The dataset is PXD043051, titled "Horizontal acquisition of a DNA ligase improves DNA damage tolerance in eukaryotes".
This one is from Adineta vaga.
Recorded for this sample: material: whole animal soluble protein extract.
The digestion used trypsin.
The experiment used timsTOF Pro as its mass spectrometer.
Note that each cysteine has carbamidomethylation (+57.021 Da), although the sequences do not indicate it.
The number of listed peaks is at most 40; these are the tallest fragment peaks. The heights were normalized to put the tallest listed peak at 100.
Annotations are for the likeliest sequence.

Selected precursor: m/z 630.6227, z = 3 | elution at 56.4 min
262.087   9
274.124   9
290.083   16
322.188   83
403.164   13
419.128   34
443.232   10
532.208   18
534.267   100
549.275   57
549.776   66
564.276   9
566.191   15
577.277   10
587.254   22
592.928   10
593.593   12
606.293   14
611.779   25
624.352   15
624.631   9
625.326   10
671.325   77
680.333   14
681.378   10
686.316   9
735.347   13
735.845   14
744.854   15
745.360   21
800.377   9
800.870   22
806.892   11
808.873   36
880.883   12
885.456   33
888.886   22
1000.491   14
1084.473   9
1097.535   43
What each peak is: 322.19 (y2 +FR) | 534.27 (y4 +PD) | 671.33 (y5 +H) | 885.46 (y7 +TI) | 443.23 (y7²⁺) | 1000.49 (y8 +D) | 1097.54 (y9 +P) | 549.28 (y9²⁺) | 606.29 (y10²⁺ +N) | 808.87 (y13²⁺ +EEF) | 888.89 (y14²⁺ +C) | 592.93 (y14³⁺) | 274.12 (b2 +IC) | 403.16 (b3 +E) | 532.21 (b4 +E) | 735.35 (y12-H2O²⁺) | 735.85 (y12-NH3²⁺) | 262.09 (int(CE-CO)) | 290.08 (int(CE)) | 564.28 (int(PDTIH)) | 566.19 (int(CEEF)) | 549.78 (y9²⁺ M+1)
Top candidate: ICEEFNPDTIHPDFR (prob. 99%)
Modified residues: only the fixed ones | Molecular formula: C83H120N22O27S | Precursor mass error: +2.6 ppm | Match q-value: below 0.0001 | Residues whose order the peaks leave open: T9-I10, P12-D13, F14-R15